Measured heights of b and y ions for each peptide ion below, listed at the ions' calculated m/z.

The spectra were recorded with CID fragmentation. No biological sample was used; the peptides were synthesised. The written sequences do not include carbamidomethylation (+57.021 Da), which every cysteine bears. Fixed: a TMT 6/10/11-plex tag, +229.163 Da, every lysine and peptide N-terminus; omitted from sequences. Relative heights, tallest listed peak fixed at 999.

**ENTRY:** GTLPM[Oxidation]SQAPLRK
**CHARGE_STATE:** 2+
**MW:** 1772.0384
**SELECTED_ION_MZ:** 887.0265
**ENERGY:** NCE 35
| m/z | I | Ion |
| --- | --- | --- |
| 1397.777 | 182 | b11+ |
| 1272.730 | 818 | y9+ |
| 1031.539 | 272 | b8+ |
| 1028.641 | 272 | y7+ |
| 960.502 | 182 | b7+ |
| 941.609 | 91 | y6+ |
| 813.551 | 454 | y5+ |
| 743.934 | 182 | y11++ |
| 742.514 | 545 | y4+ |
| 699.392 | 182 | b11++ |
| 636.868 | 182 | y9++ |
| 532.377 | 91 | y2+ |
| 501.323 | 999 | b3+ |
| 388.239 | 454 | b2+ |
| 376.276 | 272 | y1+ |

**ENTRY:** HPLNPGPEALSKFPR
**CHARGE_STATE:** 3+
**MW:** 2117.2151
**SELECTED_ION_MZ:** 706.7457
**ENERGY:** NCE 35
| m/z | I | Ion |
| --- | --- | --- |
| 1427.821 | 40 | y11+ |
| 1273.747 | 20 | y9+ |
| 1255.700 | 30 | b10+ |
| 1071.578 | 30 | b8+ |
| 1047.651 | 10 | y7+ |
| 976.614 | 20 | y6+ |
| 972.559 | 70 | b14++ |
| 942.536 | 10 | b7+ |
| 924.033 | 10 | b13++ |
| 876.504 | 999 | y14++ |
| 863.530 | 40 | y5+ |
| 850.498 | 40 | b12++ |
| 845.483 | 40 | b6+ |
| 827.978 | 50 | y13++ |
| 788.462 | 10 | b5+ |
| 776.498 | 20 | y4+ |
| 771.435 | 40 | y12++ |
| 714.414 | 210 | y11++ |
| 691.409 | 200 | b4+ |
| 671.869 | 190 | b11++ |
| 665.888 | 70 | y10++ |
| 637.377 | 50 | y9++ |
| 628.353 | 30 | b10++ |
| 588.851 | 10 | y8++ |
| 577.366 | 40 | b3+ |
| 571.811 | 30 | b9++ |
| 536.293 | 30 | b8++ |
| 524.329 | 100 | y7++ |
| 488.811 | 20 | y6++ |
| 471.772 | 20 | b7++ |
| 464.282 | 10 | b2+ |
| 432.269 | 10 | y5++ |
| 423.245 | 20 | b6++ |
| 419.240 | 20 | y3+ |
| 367.229 | 190 | b1+ |
| 272.172 | 10 | y2+ |

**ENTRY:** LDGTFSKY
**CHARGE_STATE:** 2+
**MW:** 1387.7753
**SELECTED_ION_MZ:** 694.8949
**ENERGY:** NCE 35
| m/z | I | Ion |
| --- | --- | --- |
| 1046.536 | 320 | y7+ |
| 931.509 | 879 | y6+ |
| 874.487 | 60 | y5+ |
| 850.451 | 50 | b6+ |
| 773.440 | 150 | y4+ |
| 763.419 | 90 | b5+ |
| 626.371 | 170 | y3+ |
| 616.350 | 160 | b4+ |
| 604.358 | 350 | b7++ |
| 539.339 | 120 | y2+ |
| 523.771 | 70 | y7++ |
| 515.303 | 60 | b3+ |
| 458.281 | 999 | b2+ |
| 343.254 | 180 | b1+ |

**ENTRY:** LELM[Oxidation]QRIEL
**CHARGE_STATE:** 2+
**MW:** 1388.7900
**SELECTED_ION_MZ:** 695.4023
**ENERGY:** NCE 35
| m/z | I | Ion |
| --- | --- | --- |
| 1047.550 | 62 | y8+ |
| 918.508 | 94 | y7+ |
| 732.416 | 62 | b4+ |
| 658.388 | 31 | y5+ |
| 629.855 | 999 | b8++ |
| 585.381 | 62 | b3+ |
| 565.334 | 62 | b7++ |
| 524.279 | 62 | y8++ |
| 508.792 | 94 | b6++ |
| 472.297 | 156 | b2+ |
| 343.254 | 62 | b1+ |

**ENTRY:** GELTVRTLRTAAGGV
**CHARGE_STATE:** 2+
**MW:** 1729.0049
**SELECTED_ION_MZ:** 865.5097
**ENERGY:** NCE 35
| m/z | I | Ion |
| --- | --- | --- |
| 1555.912 | 64 | b13+ |
| 1314.785 | 43 | y13+ |
| 1201.701 | 11 | y12+ |
| 1100.653 | 32 | y11+ |
| 1099.667 | 32 | b8+ |
| 1001.585 | 32 | y10+ |
| 986.583 | 21 | b7+ |
| 885.536 | 64 | b6+ |
| 845.484 | 129 | y9+ |
| 806.970 | 999 | b14++ |
| 778.460 | 183 | b13++ |
| 749.949 | 54 | b12++ |
| 744.436 | 75 | y8+ |
| 729.434 | 97 | b5+ |
| 722.418 | 32 | y14++ |
| 714.430 | 32 | b11++ |
| 678.912 | 32 | b10++ |
| 657.896 | 376 | y13++ |
| 631.352 | 54 | y7+ |
| 630.366 | 86 | b4+ |
| 628.388 | 129 | b9++ |
| 601.354 | 32 | y12++ |
| 550.337 | 32 | b8++ |
| 529.318 | 54 | b3+ |
| 501.296 | 21 | y10++ |
| 493.795 | 11 | b7++ |
| 475.251 | 21 | y6+ |
| 416.234 | 107 | b2+ |
| 287.192 | 21 | b1+ |

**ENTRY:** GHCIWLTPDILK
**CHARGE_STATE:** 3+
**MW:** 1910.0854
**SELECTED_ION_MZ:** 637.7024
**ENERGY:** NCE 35
| m/z | I | Ion |
| --- | --- | --- |
| 1097.576 | 240 | b7+ |
| 1028.655 | 50 | y7+ |
| 996.529 | 100 | b6+ |
| 915.571 | 220 | y6+ |
| 883.445 | 60 | b5+ |
| 814.524 | 999 | y5+ |
| 768.416 | 240 | b11++ |
| 717.471 | 100 | y4+ |
| 711.874 | 330 | b10++ |
| 697.365 | 240 | b4+ |
| 655.332 | 140 | b9++ |
| 607.871 | 80 | y8++ |
| 602.444 | 130 | y3+ |
| 597.818 | 50 | b8++ |
| 584.281 | 20 | b3+ |
| 549.292 | 619 | b7++ |
| 514.831 | 10 | y7++ |
| 498.768 | 519 | b6++ |
| 489.360 | 350 | y2+ |
| 458.289 | 130 | y6++ |
| 442.226 | 290 | b5++ |
| 424.251 | 20 | b2+ |
| 407.765 | 519 | y5++ |
| 376.276 | 250 | y1+ |
| 349.186 | 80 | b4++ |
| 292.644 | 30 | b3++ |
| 212.629 | 30 | b2++ |

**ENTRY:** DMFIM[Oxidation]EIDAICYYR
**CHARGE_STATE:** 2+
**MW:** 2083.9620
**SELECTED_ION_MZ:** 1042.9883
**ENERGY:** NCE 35
| m/z | I | Ion |
| --- | --- | --- |
| 1910.858 | 30 | b13+ |
| 1747.794 | 10 | b12+ |
| 1740.779 | 50 | y13+ |
| 1609.739 | 50 | y12+ |
| 1584.731 | 10 | b11+ |
| 1462.671 | 50 | y11+ |
| 1424.700 | 90 | b10+ |
| 1349.586 | 100 | y10+ |
| 1311.616 | 80 | b9+ |
| 1240.579 | 370 | b8+ |
| 1202.551 | 140 | y9+ |
| 1125.552 | 80 | b7+ |
| 1073.508 | 190 | y8+ |
| 1012.468 | 450 | b6+ |
| 960.424 | 210 | y7+ |
| 883.426 | 70 | b5+ |
| 870.893 | 30 | y13++ |
| 845.397 | 999 | y6+ |
| 805.373 | 20 | y12++ |
| 774.360 | 100 | y5+ |
| 736.390 | 330 | b4+ |
| 731.839 | 30 | y11++ |
| 675.297 | 20 | y10++ |
| 661.276 | 130 | y4+ |
| 623.306 | 330 | b3+ |
| 601.779 | 20 | y9++ |
| 537.258 | 20 | y8++ |
| 501.246 | 50 | y3+ |
| 480.716 | 10 | y7++ |
| 476.238 | 130 | b2+ |
| 345.197 | 140 | b1+ |
| 338.182 | 10 | y2+ |

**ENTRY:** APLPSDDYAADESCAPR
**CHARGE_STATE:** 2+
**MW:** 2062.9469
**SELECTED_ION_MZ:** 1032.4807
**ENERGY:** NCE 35
| m/z | I | Ion |
| --- | --- | --- |
| 1889.843 | 40 | b16+ |
| 1792.790 | 70 | b15+ |
| 1763.754 | 759 | y16+ |
| 1721.753 | 40 | b14+ |
| 1666.701 | 50 | y15+ |
| 1553.617 | 589 | y14+ |
| 1474.690 | 110 | b12+ |
| 1456.564 | 60 | y13+ |
| 1369.532 | 40 | y12+ |
| 1345.647 | 619 | b11+ |
| 1254.505 | 999 | y11+ |
| 1230.620 | 70 | b10+ |
| 1159.583 | 40 | b9+ |
| 1139.479 | 769 | y10+ |
| 1088.546 | 90 | b8+ |
| 976.415 | 190 | y9+ |
| 925.483 | 879 | b7+ |
| 905.378 | 130 | y8+ |
| 882.381 | 250 | y16++ |
| 834.341 | 160 | y7+ |
| 833.854 | 30 | y15++ |
| 810.456 | 739 | b6+ |
| 777.312 | 290 | y14++ |
| 728.786 | 20 | y13++ |
| 719.314 | 979 | y6+ |
| 695.429 | 30 | b5+ |
| 685.270 | 20 | y12++ |
| 627.756 | 10 | y11++ |
| 590.271 | 300 | y5+ |
| 511.344 | 529 | b3+ |
| 503.239 | 30 | y4+ |
| 398.260 | 60 | b2+ |
| 343.209 | 30 | y3+ |
| 301.207 | 270 | b1+ |

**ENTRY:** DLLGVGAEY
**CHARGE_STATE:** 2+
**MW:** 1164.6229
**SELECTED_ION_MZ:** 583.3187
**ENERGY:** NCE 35
| m/z | I | Ion |
| --- | --- | --- |
| 984.556 | 350 | b8+ |
| 855.514 | 480 | b7+ |
| 784.477 | 150 | b6+ |
| 727.455 | 999 | b5+ |
| 708.356 | 20 | y7+ |
| 628.387 | 100 | b4+ |
| 595.272 | 170 | y6+ |
| 571.365 | 260 | b3+ |
| 538.251 | 120 | y5+ |
| 458.281 | 50 | b2+ |
| 439.182 | 380 | y4+ |
| 382.161 | 30 | y3+ |
| 311.124 | 150 | y2+ |
| 182.081 | 70 | y1+ |

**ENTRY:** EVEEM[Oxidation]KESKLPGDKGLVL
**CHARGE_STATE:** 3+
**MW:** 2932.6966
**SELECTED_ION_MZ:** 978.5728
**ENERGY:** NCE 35
| m/z | I | Ion |
| --- | --- | --- |
| 1349.702 | 91 | b7+ |
| 1140.719 | 182 | y9+ |
| 1088.592 | 999 | b13++ |
| 1027.635 | 726 | y8+ |
| 954.042 | 272 | b10++ |
| 897.500 | 363 | b9++ |
| 793.008 | 182 | y11++ |
| 758.534 | 908 | y5+ |
| 716.366 | 91 | b4+ |
| 587.324 | 91 | b3+ |

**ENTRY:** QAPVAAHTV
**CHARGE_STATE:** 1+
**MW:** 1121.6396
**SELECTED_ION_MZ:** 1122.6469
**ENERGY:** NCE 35
| m/z | I | Ion |
| --- | --- | --- |
| 1005.568 | 539 | b8+ |
| 904.520 | 999 | b7+ |
| 767.461 | 899 | b6+ |
| 765.425 | 220 | y8+ |
| 696.424 | 769 | b5+ |
| 694.388 | 390 | y7+ |
| 625.387 | 390 | b4+ |
| 597.336 | 160 | y6+ |
| 526.319 | 50 | b3+ |
| 498.267 | 10 | y5+ |
| 429.266 | 300 | b2+ |
| 427.230 | 20 | y4+ |
| 358.229 | 120 | b1+ |

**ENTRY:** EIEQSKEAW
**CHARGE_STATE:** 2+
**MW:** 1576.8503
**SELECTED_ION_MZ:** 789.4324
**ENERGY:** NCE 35
| m/z | I | Ion |
| --- | --- | --- |
| 1219.652 | 260 | y8+ |
| 1173.688 | 10 | b6+ |
| 1106.568 | 240 | y7+ |
| 977.525 | 230 | y6+ |
| 849.467 | 190 | y5+ |
| 816.430 | 70 | b5+ |
| 762.435 | 110 | y4+ |
| 729.398 | 160 | b4+ |
| 687.387 | 899 | b8++ |
| 651.869 | 999 | b7++ |
| 601.339 | 330 | b3+ |
| 587.348 | 320 | b6++ |
| 472.297 | 150 | b2+ |
| 359.213 | 280 | b1+ |

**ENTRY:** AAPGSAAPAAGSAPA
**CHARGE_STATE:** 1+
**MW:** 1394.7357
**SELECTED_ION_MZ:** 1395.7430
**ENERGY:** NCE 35
| m/z | I | Ion |
| --- | --- | --- |
| 1306.695 | 270 | b14+ |
| 1209.642 | 20 | b13+ |
| 1138.605 | 999 | b12+ |
| 1095.543 | 140 | y14+ |
| 1024.506 | 450 | y13+ |
| 927.453 | 10 | y12+ |
| 923.515 | 170 | b9+ |
| 870.432 | 20 | y11+ |
| 852.478 | 40 | b8+ |
| 755.425 | 789 | b7+ |
| 712.362 | 60 | y9+ |
| 684.388 | 340 | b6+ |
| 641.325 | 200 | y8+ |
| 613.351 | 100 | b5+ |
| 526.319 | 50 | b4+ |